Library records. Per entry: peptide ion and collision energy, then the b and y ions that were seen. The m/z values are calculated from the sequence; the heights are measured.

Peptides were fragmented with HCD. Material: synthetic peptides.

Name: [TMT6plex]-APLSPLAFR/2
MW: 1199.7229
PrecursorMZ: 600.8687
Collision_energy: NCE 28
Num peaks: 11
175.119 25 y1
301.207 100 b1
450.769 3 y8^2+
511.344 6 b3
598.376 17 b4
603.361 6 y5
690.393 4 y6
808.513 11 b6
879.550 17 b7
900.530 85 y8
1026.619 7 b8

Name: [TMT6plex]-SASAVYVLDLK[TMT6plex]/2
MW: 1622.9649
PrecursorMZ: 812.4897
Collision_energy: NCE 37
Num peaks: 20
317.202 24 b1
376.276 43 y1
388.239 20 b2
475.271 35 b3
489.360 100 y2
546.308 66 b4
604.387 26 y3
645.377 76 b5
717.471 28 y4
808.440 58 b6
816.539 19 y5
907.509 37 b7
979.603 28 y6
1020.593 13 b8
1078.671 14 y7
1135.620 43 b9
1149.708 6 y8
1236.740 8 y9
1248.704 5 b10
1307.777 5 y10

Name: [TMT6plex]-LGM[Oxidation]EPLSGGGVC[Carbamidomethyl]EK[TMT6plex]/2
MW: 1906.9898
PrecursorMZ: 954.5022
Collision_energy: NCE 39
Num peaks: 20
343.254 82 b1
376.276 100 y1
400.276 67 b2
505.318 41 y2
547.311 16 b3
616.829 6 y10^2+
665.349 71 y3
676.354 18 b4
764.417 12 y4
773.406 4 b5
821.439 20 y5
878.460 25 y6
886.491 4 b6
935.482 55 y7
1022.514 43 y8
1135.598 10 y9
1144.587 2 b10
1232.651 65 y10
1243.655 2 b11
1361.693 8 y11

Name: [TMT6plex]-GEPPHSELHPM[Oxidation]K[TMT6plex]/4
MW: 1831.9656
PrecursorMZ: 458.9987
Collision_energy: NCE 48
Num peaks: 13
287.192 18 b1
310.686 3 y3^2+
374.203 16 b5^2+
376.276 32 y1
416.234 100 b2
417.719 12 b6^2+
482.240 6 b7^2+
513.287 49 b3
523.311 5 y2
610.340 2 b4
620.364 3 y3
747.399 1 b5
834.431 1 b6

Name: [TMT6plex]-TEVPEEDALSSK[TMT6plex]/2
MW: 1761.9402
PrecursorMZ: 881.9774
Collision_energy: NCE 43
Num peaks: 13
331.218 32 b1
376.276 13 y1
460.260 100 b2
463.308 12 y2
550.340 14 y3
559.329 18 b3
663.424 4 y4
734.461 6 y5
785.424 2 b5
849.488 2 y6
978.531 1 y7
1029.494 4 b7
1204.626 3 y9

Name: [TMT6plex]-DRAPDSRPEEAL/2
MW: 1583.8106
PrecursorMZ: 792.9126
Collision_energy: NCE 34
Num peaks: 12
345.197 13 b1
501.298 10 b2
514.278 15 b7^2+
558.277 8 y5
572.335 3 b3
620.818 38 y11^2+
627.325 10 b9^2+
691.847 13 b10^2+
727.365 10 b11^2+
801.410 100 y7
1013.490 5 y9
1084.527 8 y10

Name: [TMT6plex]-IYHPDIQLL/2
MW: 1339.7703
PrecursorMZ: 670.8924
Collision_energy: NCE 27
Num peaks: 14
132.102 1 y1
245.186 2 y2
343.254 1 b1
373.245 3 y3
428.232 16 b5^2+
484.774 19 b6^2+
506.318 3 b2
548.803 100 b7^2+
605.345 49 b8^2+
643.377 21 b3
698.408 7 y6
855.456 4 b5
968.540 5 b6
1096.599 1 b7

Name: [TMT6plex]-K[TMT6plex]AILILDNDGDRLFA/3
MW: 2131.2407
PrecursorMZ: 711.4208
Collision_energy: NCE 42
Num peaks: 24
237.123 5 y2
294.218 22 b1^2+
329.736 63 b2^2+
386.278 100 b3^2+
442.820 76 b4^2+
499.362 26 b5^2+
506.309 25 y4
555.904 6 b6^2+
587.428 12 b1
613.418 13 b7^2+
658.465 11 b2
670.439 2 b8^2+
678.357 39 y6
727.953 2 b9^2+
771.549 9 b3
793.384 2 y7
813.977 2 b11^2+
884.633 9 b4
907.427 16 y8
997.717 2 b5
1022.454 7 y9
1135.538 7 y10
1248.622 3 y11
1361.706 2 y12

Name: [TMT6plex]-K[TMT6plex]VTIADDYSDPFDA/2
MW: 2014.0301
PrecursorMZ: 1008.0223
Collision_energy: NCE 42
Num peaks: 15
205.082 6 y2
352.150 9 y3
449.203 13 y4
587.428 62 b1
601.363 100 b7^2+
682.895 8 b8^2+
686.497 24 b2
726.411 3 b9^2+
783.924 12 b10^2+
787.544 28 b3
900.628 11 b4
971.665 7 b5
1086.692 13 b6
1201.719 20 b7
1566.842 3 b10

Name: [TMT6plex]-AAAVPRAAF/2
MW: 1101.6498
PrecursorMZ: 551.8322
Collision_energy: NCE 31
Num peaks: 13
166.086 9 y1
301.207 15 b1
372.244 10 b2
398.256 31 b6^2+
433.774 8 b7^2+
443.282 27 b3
469.293 17 b8^2+
542.350 100 b4
561.314 16 y5
639.403 2 b5
660.383 7 y6
731.420 16 y7
802.457 34 y8